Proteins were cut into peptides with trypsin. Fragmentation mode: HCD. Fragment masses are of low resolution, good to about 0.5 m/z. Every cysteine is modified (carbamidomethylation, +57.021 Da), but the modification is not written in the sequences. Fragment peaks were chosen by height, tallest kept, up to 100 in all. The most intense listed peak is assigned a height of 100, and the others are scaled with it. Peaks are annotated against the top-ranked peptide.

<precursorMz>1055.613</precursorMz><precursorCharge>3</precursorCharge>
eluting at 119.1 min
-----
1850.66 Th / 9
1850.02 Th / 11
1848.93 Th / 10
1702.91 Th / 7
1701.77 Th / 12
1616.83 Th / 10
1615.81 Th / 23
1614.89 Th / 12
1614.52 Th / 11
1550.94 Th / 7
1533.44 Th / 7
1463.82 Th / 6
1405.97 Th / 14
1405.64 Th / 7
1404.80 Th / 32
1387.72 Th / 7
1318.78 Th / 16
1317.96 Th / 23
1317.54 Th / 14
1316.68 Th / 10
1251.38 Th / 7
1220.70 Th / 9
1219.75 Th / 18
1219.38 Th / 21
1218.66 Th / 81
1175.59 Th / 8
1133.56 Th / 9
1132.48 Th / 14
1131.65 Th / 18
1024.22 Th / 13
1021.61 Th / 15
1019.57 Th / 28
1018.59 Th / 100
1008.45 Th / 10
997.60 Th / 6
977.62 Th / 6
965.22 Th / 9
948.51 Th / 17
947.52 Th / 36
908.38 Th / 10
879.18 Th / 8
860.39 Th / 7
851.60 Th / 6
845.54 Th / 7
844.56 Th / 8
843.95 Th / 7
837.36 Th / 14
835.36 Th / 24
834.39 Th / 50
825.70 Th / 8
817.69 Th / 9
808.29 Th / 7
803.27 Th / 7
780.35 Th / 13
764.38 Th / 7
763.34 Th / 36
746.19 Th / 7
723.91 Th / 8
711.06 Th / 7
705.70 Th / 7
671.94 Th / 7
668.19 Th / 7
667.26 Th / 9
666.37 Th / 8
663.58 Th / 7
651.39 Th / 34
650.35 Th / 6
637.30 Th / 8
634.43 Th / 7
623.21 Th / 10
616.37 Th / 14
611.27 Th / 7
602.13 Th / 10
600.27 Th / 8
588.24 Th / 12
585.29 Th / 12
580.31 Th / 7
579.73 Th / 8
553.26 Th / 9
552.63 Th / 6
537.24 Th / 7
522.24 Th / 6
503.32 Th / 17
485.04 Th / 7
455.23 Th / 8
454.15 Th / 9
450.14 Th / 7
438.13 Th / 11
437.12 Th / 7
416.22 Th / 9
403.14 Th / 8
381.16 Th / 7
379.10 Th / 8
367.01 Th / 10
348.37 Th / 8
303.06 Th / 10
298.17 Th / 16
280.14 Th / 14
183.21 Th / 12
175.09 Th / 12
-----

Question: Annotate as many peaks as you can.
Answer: 175.09 is y1 +R; 303.06 is y3 +GA; 416.22 is y4 +L; 503.32 is y5 +S; 616.37 is y6 +L; 763.34 is y7 +F; 834.39 is y8 +A; 947.52 is y9 +L; 1018.59 is y10 +A; 1131.65 is y11 +I; 1218.66 is y12 +S; 1404.80 is y14 +SV; 1614.89 is y16 +PL; 851.60 is y17^2+ +S; 1848.93 is y18 +F; 537.24 is b5; 651.39 is b6 +N; 553.26 is b10^2+; 1316.68 is b12 +VI; 1463.82 is b13 +F; 1550.94 is b14 +S; 1387.72 is y14-NH3; 965.22 is b18-H2O^2+; 764.38 is y7 isotope; 835.36 is y8 isotope; 948.51 is y9 isotope; 1019.57 is y10 isotope; 1132.48 is y11 isotope; 1405.64 is y14 isotope; 1850.02 is y18 isotope

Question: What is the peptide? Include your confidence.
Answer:
1. [Gln->pyro-Glu]-QLALKNPNKNVIFSPLSVSIALAFLSLGAR | 0.99

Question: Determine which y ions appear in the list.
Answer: y1, y3, y4, y5, y6, y7, y8, y9, y10, y11, y12, y14, y16, y17 and y18.

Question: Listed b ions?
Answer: b5, b6, b10, b12, b13 and b14.

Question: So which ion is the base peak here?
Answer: m/z: 1018.59 | Ion: y10 | Description: the last 10 residues (ALAFLSLGAR), charge 1+